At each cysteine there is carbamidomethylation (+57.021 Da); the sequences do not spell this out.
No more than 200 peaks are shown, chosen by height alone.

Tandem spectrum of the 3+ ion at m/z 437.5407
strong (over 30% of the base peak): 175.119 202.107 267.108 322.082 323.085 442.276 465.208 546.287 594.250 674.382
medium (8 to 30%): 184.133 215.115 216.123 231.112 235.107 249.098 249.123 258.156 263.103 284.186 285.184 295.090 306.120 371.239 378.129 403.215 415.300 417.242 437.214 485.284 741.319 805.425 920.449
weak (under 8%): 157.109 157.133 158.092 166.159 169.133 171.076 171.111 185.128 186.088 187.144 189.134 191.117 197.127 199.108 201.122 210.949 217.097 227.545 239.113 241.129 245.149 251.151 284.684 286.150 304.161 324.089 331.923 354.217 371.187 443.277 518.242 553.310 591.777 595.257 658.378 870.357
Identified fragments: 175.12 (y1), 304.16 (y2), 417.24 (y3), 546.29 (y4), 674.38 (y5), 805.43 (y6), 403.22 (y6 2+), 920.45 (y7), 518.24 (y8 2+), 591.78 (y9 2+), 157.11 (y1-H2O), 158.09 (y1-NH3), 286.15 (y2-H2O), 378.13 (internal-FDD)
Sequence: GAFDDMKELER (confidence 99%)
Modified residues: none | Calculated mass: 1309.5973 Da | Mass error: +2.3 ppm | Explained intensity: 25% | Species: Mus musculus | Precursor neutral mass: 1309.600 Da

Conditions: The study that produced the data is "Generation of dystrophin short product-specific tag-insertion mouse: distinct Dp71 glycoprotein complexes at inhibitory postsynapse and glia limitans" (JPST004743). The sample was taken from Mus musculus. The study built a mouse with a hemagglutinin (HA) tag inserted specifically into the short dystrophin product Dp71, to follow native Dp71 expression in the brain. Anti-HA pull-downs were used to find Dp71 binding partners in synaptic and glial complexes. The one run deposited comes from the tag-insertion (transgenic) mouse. Protein cleavage by trypsin. Instrument and fragmentation method: Q Exactive, HCD.